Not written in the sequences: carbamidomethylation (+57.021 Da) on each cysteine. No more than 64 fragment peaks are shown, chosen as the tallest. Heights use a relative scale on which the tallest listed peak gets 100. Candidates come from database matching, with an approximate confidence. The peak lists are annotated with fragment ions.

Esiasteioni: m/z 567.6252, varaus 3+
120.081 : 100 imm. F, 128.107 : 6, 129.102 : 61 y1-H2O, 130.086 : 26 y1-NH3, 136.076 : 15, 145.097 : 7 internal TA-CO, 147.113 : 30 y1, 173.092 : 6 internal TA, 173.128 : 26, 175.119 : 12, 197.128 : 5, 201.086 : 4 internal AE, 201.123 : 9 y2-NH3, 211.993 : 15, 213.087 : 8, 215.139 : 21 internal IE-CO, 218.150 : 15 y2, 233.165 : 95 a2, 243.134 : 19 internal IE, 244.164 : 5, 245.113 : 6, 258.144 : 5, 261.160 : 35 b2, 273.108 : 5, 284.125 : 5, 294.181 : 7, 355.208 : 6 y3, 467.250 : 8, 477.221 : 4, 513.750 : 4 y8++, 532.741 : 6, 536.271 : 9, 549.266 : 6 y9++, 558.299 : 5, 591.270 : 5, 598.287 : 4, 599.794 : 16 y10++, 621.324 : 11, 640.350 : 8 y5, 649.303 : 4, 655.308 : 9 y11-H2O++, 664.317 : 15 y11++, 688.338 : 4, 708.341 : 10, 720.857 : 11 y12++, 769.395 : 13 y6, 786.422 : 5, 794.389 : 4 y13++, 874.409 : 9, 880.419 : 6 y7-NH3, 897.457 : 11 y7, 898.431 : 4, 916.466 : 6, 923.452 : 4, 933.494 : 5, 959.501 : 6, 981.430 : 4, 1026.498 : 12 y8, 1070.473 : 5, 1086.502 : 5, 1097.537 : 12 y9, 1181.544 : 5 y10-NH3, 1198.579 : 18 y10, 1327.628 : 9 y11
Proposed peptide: IFIETAEQEREHAK [near certain]
Matched intensity: 71%
Backbone bonds with an ion: 12 of 13
From protein: Rubrerythrin (TDE_0434, Q73QK9)
Location: 45-58
Precursor neutral mass: 1699.854 Da
Order not shown by the fragments: R10-E11

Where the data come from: Sample source (organism): Treponema denticola ATCC 35405. Sample conditions: strain: ATCC 35405. Protease: trypsin. Tandem mass spectra were obtained on Q Exactive.